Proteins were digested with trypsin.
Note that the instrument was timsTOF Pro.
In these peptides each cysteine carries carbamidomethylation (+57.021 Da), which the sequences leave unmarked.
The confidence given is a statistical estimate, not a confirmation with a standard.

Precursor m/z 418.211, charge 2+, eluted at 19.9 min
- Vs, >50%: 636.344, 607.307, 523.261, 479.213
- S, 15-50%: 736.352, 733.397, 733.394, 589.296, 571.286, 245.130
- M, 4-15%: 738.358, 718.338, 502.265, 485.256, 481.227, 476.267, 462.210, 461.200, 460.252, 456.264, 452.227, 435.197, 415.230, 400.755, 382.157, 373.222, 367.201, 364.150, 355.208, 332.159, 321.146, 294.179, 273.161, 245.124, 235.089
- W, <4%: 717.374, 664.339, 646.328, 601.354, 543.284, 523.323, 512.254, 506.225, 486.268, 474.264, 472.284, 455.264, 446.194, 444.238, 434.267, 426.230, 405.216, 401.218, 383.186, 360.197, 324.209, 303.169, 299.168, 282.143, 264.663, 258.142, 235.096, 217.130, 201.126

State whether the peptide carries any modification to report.
No.

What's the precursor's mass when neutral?
834.407 Da, from (m/z − 1.00728) × 2.

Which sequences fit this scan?
VEKPFSE (confidence 99%)

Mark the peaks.
a2 at 201.13; y2 at 235.09; internal PFS at 332.16; y3-H2O at 364.15; internal KPF at 373.22; y3 at 382.16; internal KPFS at 460.25; y4-H2O at 461.20; y4 at 479.21; internal EKPF at 502.27; y5-H2O at 589.30; y5 at 607.31; y6-H2O at 718.34; y6 at 736.35